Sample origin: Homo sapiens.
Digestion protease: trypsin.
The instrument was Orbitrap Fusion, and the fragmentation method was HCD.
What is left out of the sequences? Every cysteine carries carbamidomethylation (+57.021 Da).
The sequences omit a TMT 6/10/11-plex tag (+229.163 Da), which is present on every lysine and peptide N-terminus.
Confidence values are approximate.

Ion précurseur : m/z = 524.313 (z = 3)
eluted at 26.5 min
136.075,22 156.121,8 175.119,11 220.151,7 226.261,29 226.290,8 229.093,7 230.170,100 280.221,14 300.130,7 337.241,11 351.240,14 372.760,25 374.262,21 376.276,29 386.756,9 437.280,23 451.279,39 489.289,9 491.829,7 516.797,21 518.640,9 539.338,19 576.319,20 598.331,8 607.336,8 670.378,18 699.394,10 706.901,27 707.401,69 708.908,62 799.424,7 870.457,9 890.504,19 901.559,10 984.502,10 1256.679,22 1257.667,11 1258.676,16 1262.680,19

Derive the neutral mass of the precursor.
1569.917 Da, calculated as (m/z − 1.00728) × 3.

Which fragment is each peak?
* 376.276 = y1
* 539.338 = y2
* 670.378 = y3
* 799.424 = y4
* 870.457 = y5
* 984.502 = y6
* 351.240 = b2++
* 386.756 = b3++
* 901.559 = b4
* 451.279 = b4++
* 516.797 = b5++
* 598.331 = b6++
* 518.640 = prec-NH3+++
* 136.075 = imm. Y
* 230.170 = whole tag

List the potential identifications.
KNAEMYK
Reliability: near certain, 99%
Competing matches: none in contention

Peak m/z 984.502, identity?
The ion y6 gives the peak at m/z 984.502; it corresponds to the last 6 residues (NAEMYK), charge 1+.

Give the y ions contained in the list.
y1, y2, y3, y4, y5 and y6.

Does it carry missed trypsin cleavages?
1 in total, after K1.